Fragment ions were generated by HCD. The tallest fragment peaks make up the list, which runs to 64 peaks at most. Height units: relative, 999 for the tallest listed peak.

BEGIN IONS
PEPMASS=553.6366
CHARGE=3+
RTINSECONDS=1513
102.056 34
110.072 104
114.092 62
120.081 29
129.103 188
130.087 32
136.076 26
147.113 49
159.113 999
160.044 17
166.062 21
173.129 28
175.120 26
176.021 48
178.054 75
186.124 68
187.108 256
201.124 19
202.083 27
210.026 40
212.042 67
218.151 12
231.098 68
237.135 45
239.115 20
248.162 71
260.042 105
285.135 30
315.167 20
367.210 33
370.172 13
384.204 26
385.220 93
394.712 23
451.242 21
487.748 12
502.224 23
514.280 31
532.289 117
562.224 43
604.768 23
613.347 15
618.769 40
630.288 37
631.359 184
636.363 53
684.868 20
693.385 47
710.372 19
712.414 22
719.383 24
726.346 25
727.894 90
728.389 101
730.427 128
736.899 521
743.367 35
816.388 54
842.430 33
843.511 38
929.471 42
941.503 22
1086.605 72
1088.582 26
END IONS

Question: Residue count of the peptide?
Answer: It has 15 residues.

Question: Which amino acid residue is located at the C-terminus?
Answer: K, that is, lysine.

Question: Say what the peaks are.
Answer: y1 +K at 147.113, y2 +T at 248.162, y3 +H at 385.220, y4 +F at 532.289, y5 +V at 631.359, y6 +V at 730.427, y7 +L at 843.511, y9 +DQ at 1086.605, y11 2+ +GK at 636.363, y12 2+ +N at 693.385, y13 2+ +S at 736.899, b2 +SV at 187.108, b8 at 816.388, b9 +L at 929.471, y1-H2O at 129.103, y1-NH3 at 130.087, y3-H2O at 367.210, y4-H2O at 514.280, y5-H2O at 613.347, y6-H2O at 712.414, y12-NH3 2+ at 684.868, y13-H2O 2+ at 727.894, y13-NH3 2+ at 728.389, b4-H2O at 370.172, a2 at 159.113, internal-GK at 186.124, internal-SN at 202.083, internal-HT at 239.115, internal-FH at 285.135, internal-VFH at 384.204, imm(H) at 110.072, imm(F) at 120.081

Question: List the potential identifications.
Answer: {"SVSNGKDQLVVFHTK": 0.99}

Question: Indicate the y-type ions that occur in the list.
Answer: y1, y2, y3, y4, y5, y6, y7, y9, y11, y12 and y13.

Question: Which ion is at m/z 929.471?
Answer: What appears at m/z 929.471 is b9, namely the first 9 residues (SVSNGKDQL), charge 1+.

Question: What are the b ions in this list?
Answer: b2, b8 and b9.

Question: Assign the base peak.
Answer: Peak at m/z 159.113, assigned a2: the first 2 residues (SV), charge 1+, minus CO.